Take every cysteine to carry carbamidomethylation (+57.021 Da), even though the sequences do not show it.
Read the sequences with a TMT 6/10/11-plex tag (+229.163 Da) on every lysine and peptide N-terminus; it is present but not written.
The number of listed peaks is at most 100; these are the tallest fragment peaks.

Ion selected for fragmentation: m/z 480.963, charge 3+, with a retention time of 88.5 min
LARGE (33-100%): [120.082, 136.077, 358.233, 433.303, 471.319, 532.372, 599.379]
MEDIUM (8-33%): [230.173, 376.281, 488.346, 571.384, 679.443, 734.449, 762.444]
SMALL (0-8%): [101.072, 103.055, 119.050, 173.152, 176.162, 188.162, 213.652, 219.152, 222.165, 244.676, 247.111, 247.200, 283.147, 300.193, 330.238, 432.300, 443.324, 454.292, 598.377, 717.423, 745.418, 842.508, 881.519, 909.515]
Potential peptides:
1) QLQYFVGK, probability 0.99
Monoisotopic mass: 1439.8542 Da; Intensity explained: 91%; Backbone bonds with an ion: 7 of 7; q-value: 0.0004; From protein: PRC-barrel domain-containing protein (Dhaf_3061, B8G023); Order taken from the database: none
Fragment assignments:
imm(Q)	101.072
imm(F)	120.082
imm(Y)	136.077
tag ion	230.173
a1	330.238
b1	358.233
y1	376.281
y2	433.303
a2	443.324
b2-NH3	454.292
b2	471.319
y3	532.372
a3	571.384
b3	599.379
y4	679.443
a4	734.449
b4-NH3	745.418
b4	762.444
y5	842.508
a5	881.519
b5	909.515

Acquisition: Derived from Desulfitobacterium hafniense DCB-2. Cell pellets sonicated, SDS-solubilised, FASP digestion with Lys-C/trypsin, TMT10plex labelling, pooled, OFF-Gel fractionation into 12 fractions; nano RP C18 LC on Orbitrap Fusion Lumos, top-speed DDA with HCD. Digested with trypsin. Instrument: Orbitrap Fusion Lumos; fragmentation: HCD.